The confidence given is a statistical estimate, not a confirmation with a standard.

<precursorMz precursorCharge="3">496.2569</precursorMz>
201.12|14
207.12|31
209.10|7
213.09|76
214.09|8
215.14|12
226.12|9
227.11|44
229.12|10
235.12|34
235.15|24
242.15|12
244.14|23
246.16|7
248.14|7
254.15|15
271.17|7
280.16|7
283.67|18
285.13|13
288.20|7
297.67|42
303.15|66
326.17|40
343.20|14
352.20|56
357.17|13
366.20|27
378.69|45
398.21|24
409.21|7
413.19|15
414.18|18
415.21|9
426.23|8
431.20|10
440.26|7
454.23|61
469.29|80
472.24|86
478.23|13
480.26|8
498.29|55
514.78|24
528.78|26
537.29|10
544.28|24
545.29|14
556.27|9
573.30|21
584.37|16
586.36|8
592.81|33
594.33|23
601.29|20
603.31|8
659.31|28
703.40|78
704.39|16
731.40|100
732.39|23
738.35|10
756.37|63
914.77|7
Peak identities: 227.11 -> b2-NH3 | 235.12 -> internal-PH | 242.15 -> internal-IQ | 244.14 -> b2 | 254.15 -> internal-PGV | 297.67 -> b6++ | 303.15 -> y2 | 326.17 -> internal-PDI | 366.20 -> b7++ | 378.69 -> y6++ | 398.21 -> b4 | 413.19 -> y3-H2O | 414.18 -> y3-NH3 | 415.21 -> y11+++ | 431.20 -> y3 | 454.23 -> internal-PDIQ | 472.24 -> b9++ | 480.26 -> b5-NH3 | 528.78 -> b10++ | 544.28 -> y4 | 592.81 -> b11++ | 594.33 -> b6 | 659.31 -> y5 | 703.40 -> a7 | 731.40 -> b7 | 738.35 -> y6-H2O | 756.37 -> y6
Ranking:
1) SRPGVPHPDIQFH (0.99)
Modified residues: none; Monoisotopic mass: 1485.7477 Da; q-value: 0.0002; Observed mass: 1485.749 Da

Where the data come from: The sample was obtained from Rattus norvegicus. The proteins were cleaved with trypsin. Instrument for these spectra: Q Exactive HF-X.